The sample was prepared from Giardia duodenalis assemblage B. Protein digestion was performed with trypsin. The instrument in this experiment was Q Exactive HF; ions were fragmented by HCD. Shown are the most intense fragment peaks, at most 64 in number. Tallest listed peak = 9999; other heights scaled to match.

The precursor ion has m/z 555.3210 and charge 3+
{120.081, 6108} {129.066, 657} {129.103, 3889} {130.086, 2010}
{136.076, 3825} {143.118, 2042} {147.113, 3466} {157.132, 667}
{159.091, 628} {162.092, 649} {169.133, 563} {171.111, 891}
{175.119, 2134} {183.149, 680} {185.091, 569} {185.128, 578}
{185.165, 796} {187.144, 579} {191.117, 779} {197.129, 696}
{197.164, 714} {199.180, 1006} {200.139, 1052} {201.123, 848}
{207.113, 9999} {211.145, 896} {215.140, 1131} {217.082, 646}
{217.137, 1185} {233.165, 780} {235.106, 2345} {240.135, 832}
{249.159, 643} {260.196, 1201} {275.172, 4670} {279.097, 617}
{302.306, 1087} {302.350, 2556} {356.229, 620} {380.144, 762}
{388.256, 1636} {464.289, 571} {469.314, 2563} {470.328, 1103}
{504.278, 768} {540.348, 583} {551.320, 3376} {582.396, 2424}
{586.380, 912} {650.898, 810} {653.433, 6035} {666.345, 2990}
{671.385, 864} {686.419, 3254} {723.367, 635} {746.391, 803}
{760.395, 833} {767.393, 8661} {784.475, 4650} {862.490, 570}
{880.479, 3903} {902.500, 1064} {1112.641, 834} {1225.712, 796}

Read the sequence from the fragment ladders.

Converting the precursor at m/z 555.3210 (3+) to neutral mass gives 1662.941 Da.

The y ladder begins at 19.018 (water plus a proton) and is read from the C-terminus:
y1 147.113: +128.095 = K
y(n) 275.172: +128.059 = a gap that could be Q, or A + G
y(n) 388.256: +113.084 = L/I
y(n) 551.320: +163.064 = Y
y(n) 666.345: +115.025 = D
y(n) 767.393: +101.048 = T
y(n) 880.479: +113.086 = L/I
Subtract the last y ion from the whole peptide (MH+): 783.47 = a gap (residues unknown)

b-ion series, N-terminus onward, starting at 1.007 (a proton):
b(n) 356.229: +355.222 = a gap (residues unknown)
b(n) 469.314: +113.085 = L/I
b(n) 582.396: +113.082 = L/I
b(n) 653.433: +71.037 = A
b(n) 784.475: +131.042 = M

Putting the steps together: [355.222 Da]LLAMLTDYL[128.059 Da]K. This is not a full sequence. I and L are not distinguished.

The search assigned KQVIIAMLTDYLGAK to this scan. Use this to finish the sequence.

355.222 = KQV (calculated 355.222)
128.059 = GA (calculated 128.059)
The peptide's calculated mass is 1662.938 Da.

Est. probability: 0.99
Annotation:
147.113	y1+
275.172	y3+
388.256	y4+
551.320	y5+
666.345	y6+
767.393	y7+
880.479	y8+
356.229	b3+
469.314	b4+
582.396	b5+
653.433	b6+
784.475	b7+
129.103	y1-H2O+
130.086	y1-NH3+
200.139	y2-H2O+
201.123	y2-NH3+
240.135	b2-NH3+
120.081	b2-H2O++
129.066	internal-GA
143.118	internal-LG-CO
157.132	internal-IA-CO
171.111	internal-LG
185.128	internal-IA
187.144	internal-LT-CO
197.129	internal-LT-H2O
215.140	internal-LT
217.082	internal-TD
279.097	internal-DY
380.144	internal-TDY
136.076	immonium Y